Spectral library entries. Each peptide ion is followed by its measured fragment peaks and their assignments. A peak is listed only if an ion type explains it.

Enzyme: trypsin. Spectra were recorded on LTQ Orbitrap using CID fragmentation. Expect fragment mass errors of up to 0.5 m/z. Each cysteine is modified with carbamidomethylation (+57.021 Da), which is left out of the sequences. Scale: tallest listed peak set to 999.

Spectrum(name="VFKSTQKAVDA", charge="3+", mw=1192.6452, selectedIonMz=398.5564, peak_list=[(218.91, 49, "a2"), (246.98, 38, "b2"), (474.32, 353, "y9++"), (495.22, 91, "b9++"), (547.89, 999, "y10++"), (552.81, 497, "b10++")])
Posterior probability: 99%